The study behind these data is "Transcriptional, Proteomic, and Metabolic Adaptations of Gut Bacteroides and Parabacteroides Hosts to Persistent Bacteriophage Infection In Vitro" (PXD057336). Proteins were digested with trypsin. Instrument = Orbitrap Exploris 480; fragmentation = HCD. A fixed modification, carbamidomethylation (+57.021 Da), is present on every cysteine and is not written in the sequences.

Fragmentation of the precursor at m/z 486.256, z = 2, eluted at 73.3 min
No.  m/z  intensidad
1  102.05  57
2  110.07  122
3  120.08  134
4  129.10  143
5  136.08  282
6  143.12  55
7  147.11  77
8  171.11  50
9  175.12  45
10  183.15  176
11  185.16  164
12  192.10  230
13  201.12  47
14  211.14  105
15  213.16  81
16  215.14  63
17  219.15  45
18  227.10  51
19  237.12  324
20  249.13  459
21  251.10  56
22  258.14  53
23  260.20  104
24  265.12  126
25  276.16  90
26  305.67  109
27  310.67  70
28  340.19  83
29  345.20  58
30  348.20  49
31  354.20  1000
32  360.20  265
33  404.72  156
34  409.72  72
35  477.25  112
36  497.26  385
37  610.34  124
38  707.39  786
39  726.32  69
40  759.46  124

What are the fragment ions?
175.12,y1 +R
360.20,y4 +GAG
497.26,y5 +H
249.13,y5++
610.34,y6 +L
305.67,y6++
707.39,y7 +P
354.20,y7++
404.72,y8++ +T
265.12,b2 +YT
237.12,a2
477.25,p-H2O++
183.15,int PL-CO
211.14,int PL
348.20,int PLH
110.07,immonium H
136.08,immonium Y

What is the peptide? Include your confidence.
YTPLHGAGR (prob. 0.99)

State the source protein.
Phospho-sugar mutase (DWX27_08045, A0AAQ0LQ34, Bacteroides intestinalis), residues 237 to 245 (other genes whose proteins hold it: 6).

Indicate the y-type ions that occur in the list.
y1, y4, y5, y6, y7 and y8.

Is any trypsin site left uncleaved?
No missed sites.

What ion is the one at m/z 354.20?
m/z: 354.20 | Ion: y7++ | Description: the last 7 residues (PLHGAGR), charge 2+